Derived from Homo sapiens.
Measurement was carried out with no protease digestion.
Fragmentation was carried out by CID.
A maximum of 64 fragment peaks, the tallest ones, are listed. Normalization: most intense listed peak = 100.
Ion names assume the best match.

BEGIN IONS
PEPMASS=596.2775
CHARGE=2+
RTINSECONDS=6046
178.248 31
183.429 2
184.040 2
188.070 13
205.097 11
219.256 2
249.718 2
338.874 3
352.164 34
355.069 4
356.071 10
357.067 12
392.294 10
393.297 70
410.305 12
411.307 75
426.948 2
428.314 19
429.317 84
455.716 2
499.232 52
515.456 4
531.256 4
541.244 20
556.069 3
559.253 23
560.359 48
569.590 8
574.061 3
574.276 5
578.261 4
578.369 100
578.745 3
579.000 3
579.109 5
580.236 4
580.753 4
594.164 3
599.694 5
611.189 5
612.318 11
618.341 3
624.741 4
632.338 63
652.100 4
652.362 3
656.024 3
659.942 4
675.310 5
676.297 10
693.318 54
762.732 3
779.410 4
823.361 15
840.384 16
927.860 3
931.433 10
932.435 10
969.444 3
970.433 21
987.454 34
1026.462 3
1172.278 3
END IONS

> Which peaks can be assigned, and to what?
205.10 is y1 +W, 352.16 is y2 +F, 499.23 is y3 +F, 612.32 is y4 +L, 580.24 is b5, 693.32 is b6 +L, 840.38 is b7 +F, 987.45 is b8 +F, 675.31 is b6-H2O, 676.30 is b6-NH3, 823.36 is b7-NH3, 969.44 is b8-H2O, 970.43 is b8-NH3

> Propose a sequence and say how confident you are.
TYNSNLFFW
Confidence in the match: 0.99
Next best: n/a
Probably co-isolated: FYTFPFQQL (2+), giving 559.25 is b4, 632.34 is y5, 779.41 is y6, 931.43 is b7